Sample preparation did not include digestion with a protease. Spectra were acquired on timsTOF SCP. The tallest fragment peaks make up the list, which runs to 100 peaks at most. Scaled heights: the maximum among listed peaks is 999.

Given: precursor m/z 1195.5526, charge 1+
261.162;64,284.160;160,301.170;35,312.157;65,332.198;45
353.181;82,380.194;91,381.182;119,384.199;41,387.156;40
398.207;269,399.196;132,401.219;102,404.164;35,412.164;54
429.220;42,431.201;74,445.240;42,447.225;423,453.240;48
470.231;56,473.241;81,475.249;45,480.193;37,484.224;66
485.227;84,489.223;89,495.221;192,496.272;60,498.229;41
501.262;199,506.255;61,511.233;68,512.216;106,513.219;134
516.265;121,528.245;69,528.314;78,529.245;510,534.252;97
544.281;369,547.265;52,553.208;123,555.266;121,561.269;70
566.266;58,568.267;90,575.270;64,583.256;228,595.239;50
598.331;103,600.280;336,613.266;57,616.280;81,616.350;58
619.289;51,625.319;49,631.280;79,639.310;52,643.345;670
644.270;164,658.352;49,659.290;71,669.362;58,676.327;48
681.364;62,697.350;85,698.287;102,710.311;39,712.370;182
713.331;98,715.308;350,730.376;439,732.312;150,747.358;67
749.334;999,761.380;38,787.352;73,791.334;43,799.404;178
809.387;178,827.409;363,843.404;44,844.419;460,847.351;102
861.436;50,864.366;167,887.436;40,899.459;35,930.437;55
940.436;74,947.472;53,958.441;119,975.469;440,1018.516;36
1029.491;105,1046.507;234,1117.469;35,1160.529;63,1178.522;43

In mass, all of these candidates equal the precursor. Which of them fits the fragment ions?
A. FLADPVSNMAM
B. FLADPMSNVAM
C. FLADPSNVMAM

A = FLADPVSNMAM. Series b and y, matched ions: 12 for A, 8 for B and 9 for C.

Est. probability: 0.99
Assigned peaks:
y7+: 749.334
b6+: 643.345
int(PVSNM): 529.245
b8+: 844.419
b9+: 975.469
b7+: 730.376
b4+: 447.225
b5+: 544.281
b8-NH3+: 827.409
int(PVSNMA): 600.280
int(PVSN): 398.207
b10+: 1046.507
b7-H2O+: 712.370
y8+: 864.366
int(PVS): 284.160
y7-NH3+: 732.312
y5+: 553.208
b9-NH3+: 958.441
b10-NH3+: 1029.491
y8-NH3+: 847.351
int(DPV): 312.157
b2+: 261.162
a9+: 947.472
b6-H2O+: 625.319
b3+: 332.198
p-NH3+: 1178.522
a10+: 1018.516
int(SNMA): 404.164